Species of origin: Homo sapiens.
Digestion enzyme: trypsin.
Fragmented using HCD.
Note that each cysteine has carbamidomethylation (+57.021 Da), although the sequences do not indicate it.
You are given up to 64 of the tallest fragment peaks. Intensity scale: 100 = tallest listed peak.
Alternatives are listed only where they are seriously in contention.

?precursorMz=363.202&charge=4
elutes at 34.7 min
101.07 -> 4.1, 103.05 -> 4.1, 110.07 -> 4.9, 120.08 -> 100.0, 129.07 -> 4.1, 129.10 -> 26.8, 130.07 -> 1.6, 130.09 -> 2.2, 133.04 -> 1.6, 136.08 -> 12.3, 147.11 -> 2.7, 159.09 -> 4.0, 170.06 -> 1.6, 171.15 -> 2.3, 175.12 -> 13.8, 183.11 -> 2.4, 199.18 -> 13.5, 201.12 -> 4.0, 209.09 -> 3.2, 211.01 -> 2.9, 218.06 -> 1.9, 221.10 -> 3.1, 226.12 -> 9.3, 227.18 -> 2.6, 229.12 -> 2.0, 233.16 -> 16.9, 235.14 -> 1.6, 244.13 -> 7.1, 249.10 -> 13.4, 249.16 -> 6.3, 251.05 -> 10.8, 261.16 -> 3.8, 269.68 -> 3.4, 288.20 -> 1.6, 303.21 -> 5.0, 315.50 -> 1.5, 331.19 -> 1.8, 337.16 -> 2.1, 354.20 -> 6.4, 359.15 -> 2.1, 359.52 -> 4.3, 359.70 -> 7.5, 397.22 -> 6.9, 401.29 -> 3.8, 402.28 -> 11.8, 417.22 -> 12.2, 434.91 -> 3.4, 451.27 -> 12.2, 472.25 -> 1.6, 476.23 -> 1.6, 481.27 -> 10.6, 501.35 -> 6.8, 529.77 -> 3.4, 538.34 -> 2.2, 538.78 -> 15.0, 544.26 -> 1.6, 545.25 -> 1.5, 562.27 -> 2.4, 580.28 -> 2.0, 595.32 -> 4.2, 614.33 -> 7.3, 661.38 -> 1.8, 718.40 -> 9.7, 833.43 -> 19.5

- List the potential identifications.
  FLIDKN(deam)GCVVKR, confident, 99%

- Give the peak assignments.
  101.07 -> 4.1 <n/a>, 103.05 -> 4.1 <n/a>, 110.07 -> 4.9 <n/a>, 120.08 -> 100.0 <F immonium>, 129.07 -> 4.1 <n/a>, 129.10 -> 26.8 <n/a>, 130.07 -> 1.6 <n/a>, 130.09 -> 2.2 <n/a>, 133.04 -> 1.6 <C(cam) immonium>, 136.08 -> 12.3 <n/a>, 147.11 -> 2.7 <n/a>, 159.09 -> 4.0 <n/a>, 170.06 -> 1.6 <n/a>, 171.15 -> 2.3 <n/a>, 175.12 -> 13.8 <y1>, 183.11 -> 2.4 <n/a>, 199.18 -> 13.5 <internal-LI-CO>, 201.12 -> 4.0 <internal-ID-CO>, 209.09 -> 3.2 <n/a>, 211.01 -> 2.9 <n/a>, 218.06 -> 1.9 <internal-GC>, 221.10 -> 3.1 <n/a>, 226.12 -> 9.3 <n/a>, 227.18 -> 2.6 <internal-LI>, 229.12 -> 2.0 <internal-ID>, 233.16 -> 16.9 <a2>, 235.14 -> 1.6 <n/a>, 244.13 -> 7.1 <internal-DK>, 249.10 -> 13.4 <n/a>, 249.16 -> 6.3 <n/a>, 251.05 -> 10.8 <n/a>, 261.16 -> 3.8 <b2>, 269.68 -> 3.4 <n/a>, 288.20 -> 1.6 <n/a>, 303.21 -> 5.0 <y2>, 315.50 -> 1.5 <n/a>, 331.19 -> 1.8 <y5++>, 337.16 -> 2.1 <n/a>, 354.20 -> 6.4 <n/a>, 359.15 -> 2.1 <internal-DKN(deam)>, 359.52 -> 4.3 <y9+++>, 359.70 -> 7.5 <y6++>, 397.22 -> 6.9 <y10+++>, 401.29 -> 3.8 <n/a>, 402.28 -> 11.8 <y3>, 417.22 -> 12.2 <y7++>, 434.91 -> 3.4 <y11+++>, 451.27 -> 12.2 <n/a>, 472.25 -> 1.6 <n/a>, 476.23 -> 1.6 <n/a>, 481.27 -> 10.6 <y8++>, 501.35 -> 6.8 <y4>, 529.77 -> 3.4 <y9-H2O++>, 538.34 -> 2.2 <n/a>, 538.78 -> 15.0 <y9++>, 544.26 -> 1.6 <n/a>, 545.25 -> 1.5 <n/a>, 562.27 -> 2.4 <n/a>, 580.28 -> 2.0 <n/a>, 595.32 -> 4.2 <y10++>, 614.33 -> 7.3 <n/a>, 661.38 -> 1.8 <y5>, 718.40 -> 9.7 <y6>, 833.43 -> 19.5 <y7>

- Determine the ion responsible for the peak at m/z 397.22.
  m/z 397.22 is identified as y10+++, representing the last 10 residues (IDKNGCVVKR), charge 3+.

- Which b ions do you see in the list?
  b2.